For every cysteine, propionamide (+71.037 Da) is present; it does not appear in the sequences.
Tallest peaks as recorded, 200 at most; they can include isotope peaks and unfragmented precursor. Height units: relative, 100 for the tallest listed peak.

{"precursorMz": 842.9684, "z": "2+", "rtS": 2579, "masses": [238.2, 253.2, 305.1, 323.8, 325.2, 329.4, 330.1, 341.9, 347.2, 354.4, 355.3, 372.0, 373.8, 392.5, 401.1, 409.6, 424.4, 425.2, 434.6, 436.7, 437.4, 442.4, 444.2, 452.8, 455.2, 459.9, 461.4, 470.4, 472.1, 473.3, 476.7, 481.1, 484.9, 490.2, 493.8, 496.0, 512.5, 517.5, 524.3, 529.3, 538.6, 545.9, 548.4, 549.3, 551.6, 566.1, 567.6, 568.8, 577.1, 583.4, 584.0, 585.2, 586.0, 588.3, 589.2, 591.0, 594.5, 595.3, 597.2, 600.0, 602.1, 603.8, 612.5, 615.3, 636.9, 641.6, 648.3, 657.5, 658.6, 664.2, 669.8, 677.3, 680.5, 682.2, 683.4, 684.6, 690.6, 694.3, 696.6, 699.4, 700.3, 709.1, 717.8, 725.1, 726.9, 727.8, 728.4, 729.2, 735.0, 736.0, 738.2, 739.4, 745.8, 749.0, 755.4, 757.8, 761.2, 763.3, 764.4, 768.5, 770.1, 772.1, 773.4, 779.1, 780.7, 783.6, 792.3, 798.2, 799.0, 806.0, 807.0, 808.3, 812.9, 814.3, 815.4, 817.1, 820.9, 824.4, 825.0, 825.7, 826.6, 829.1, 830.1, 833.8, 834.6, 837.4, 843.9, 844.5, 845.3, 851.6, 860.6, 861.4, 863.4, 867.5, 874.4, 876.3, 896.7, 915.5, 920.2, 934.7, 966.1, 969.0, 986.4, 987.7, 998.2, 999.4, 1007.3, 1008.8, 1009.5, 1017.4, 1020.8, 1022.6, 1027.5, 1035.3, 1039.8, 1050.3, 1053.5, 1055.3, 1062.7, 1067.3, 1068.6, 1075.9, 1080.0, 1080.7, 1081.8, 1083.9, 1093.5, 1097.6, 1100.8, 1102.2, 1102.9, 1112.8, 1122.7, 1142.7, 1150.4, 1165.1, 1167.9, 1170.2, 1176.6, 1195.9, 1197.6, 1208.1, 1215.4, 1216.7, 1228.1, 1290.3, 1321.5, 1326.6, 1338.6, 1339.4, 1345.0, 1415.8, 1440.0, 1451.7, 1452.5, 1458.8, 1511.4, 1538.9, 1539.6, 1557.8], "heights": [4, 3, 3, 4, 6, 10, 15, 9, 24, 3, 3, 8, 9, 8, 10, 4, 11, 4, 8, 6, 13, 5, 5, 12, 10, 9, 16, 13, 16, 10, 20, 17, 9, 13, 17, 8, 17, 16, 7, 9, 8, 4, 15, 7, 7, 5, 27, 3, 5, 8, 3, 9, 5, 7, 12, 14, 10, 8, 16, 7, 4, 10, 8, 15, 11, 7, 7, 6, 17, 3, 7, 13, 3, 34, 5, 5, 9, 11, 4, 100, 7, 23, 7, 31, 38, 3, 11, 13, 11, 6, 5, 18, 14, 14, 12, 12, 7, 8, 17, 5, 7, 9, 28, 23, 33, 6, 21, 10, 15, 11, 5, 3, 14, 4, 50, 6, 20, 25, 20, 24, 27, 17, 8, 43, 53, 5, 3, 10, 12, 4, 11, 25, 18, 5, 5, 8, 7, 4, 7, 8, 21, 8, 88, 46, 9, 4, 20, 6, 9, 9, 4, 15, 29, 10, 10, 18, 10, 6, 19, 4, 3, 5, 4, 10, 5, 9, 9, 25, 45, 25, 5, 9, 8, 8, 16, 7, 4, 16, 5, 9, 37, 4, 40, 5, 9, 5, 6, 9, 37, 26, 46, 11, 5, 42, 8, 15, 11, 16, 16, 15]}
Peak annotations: y3 +ISK = 347.2 | y5 +QI = 588.3 | y7 +NI = 815.4 | y10 +GGG = 986.4 | y11 +N = 1100.8 | y12 +N[Deamidated] = 1215.4 | b4 = 470.4 | b5 +N[Deamidated] = 585.2 | b6 +N = 699.4 | b11 = 1097.6 | b13 +QI = 1338.6 | b14 +I = 1451.7 | b6-NH3 = 682.2 | b7-NH3 = 739.4 | b13-NH3 = 1321.5 | p-H2O++ = 833.8 | b6 isotope = 700.3 | b13 isotope = 1339.4 | b14 isotope = 1452.5
Assignment: KVLEN[Deamidated]NGGGNIQIISK (more likely than not) or KVLENN[Deamidated]GGGNIQIISK (less likely)
Organism: Eubacterium maltosivorans
Precursor neutral mass: 1683.922 Da

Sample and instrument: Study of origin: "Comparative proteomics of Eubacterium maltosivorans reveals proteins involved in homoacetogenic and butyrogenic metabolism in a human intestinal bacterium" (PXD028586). organism=Eubacterium maltosivorans. Eubacterium maltosivorans, a human intestinal acetogen, was grown on lactate plus acetate, on H2/CO2, or on glucose to find proteins involved in lactate use and in the Wood-Ljungdahl pathway. Cell proteomes from each growth condition (three biological replicates each) were compared. Cells harvested at late exponential phase; in-stage-tip preparation with DTT reduction, acrylamide alkylation, on-tip trypsin digestion on C18 membranes; nanoLC-MS/MS on an LTQ-Orbitrap XL. Conditions of this sample: material: cells; time: late exponential phase. Digested with trypsin. How were the ions fragmented? By CID. Fragment tolerance: 0.5 m/z.